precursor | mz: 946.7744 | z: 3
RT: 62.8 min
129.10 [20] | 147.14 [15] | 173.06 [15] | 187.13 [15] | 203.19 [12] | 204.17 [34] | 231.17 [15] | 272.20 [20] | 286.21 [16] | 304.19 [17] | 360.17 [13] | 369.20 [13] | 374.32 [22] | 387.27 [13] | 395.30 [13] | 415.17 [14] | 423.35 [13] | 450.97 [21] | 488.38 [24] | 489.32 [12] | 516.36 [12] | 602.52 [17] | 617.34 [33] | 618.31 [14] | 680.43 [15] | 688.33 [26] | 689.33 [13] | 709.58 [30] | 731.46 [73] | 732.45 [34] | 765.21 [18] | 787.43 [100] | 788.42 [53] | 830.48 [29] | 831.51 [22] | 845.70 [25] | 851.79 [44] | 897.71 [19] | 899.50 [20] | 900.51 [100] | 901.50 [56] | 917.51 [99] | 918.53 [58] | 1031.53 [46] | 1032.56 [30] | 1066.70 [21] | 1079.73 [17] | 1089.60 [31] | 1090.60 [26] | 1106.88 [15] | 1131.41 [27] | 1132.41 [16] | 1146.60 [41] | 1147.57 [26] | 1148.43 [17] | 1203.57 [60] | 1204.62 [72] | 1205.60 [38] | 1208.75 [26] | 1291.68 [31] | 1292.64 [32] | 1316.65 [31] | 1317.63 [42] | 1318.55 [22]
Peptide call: RTDEDAVLMDGLTESDTASVNENGLGK with an M+1 precursor
Confidence: toss-up, 60%
Close rivals: RTDEDAVLMDGLTESDTASVNEN(deam)GLGK, long shot, 25%
Taxon: Mus musculus
Fragment ions for the leading candidate: 147.14 [y1], 204.17 [y2], 374.32 [y4], 488.38 [y5], 731.46 [y7], 830.48 [y8], 917.51 [y9], 1089.60 [y11], 1204.62 [y12], 1291.68 [y13], 688.33 [b6], 787.43 [b7], 900.51 [b8], 450.97 [b8++], 1031.53 [b9], 516.36 [b9++], 1146.60 [b10], 1203.57 [b11], 602.52 [b11++], 1316.65 [b12], 709.58 [b13++], 1317.63 [b25++], 899.50 [y9-H2O], 1066.70 [y21-H2O++], 129.10 [y1-H2O or a1], 187.13 [y2-NH3 or b3++], 617.34 [y6 or b5], 689.33 [b6 isotope], 732.45 [y7 isotope], 788.42 [b7 isotope], 901.50 [b8 isotope], 918.53 [y9 isotope], 1032.56 [b9 isotope], 1090.60 [y11 isotope], 1147.57 [b10 isotope], 1205.60 [y12 isotope]

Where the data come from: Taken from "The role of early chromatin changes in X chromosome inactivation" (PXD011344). The sample material stems from Mus musculus. Experimental condition: strain: TX1072 female embryonic stem cell line or derived clone; material: embryonic stem cell nuclear extract; extract: anti-FLAG immunoprecipitation, on-bead digest. Proteins were proteolysed with trypsin. Acquisition details: instrument Orbitrap Fusion, fragmentation HCD. Low-resolution MS/MS; allow 0.5 m/z on fragment masses.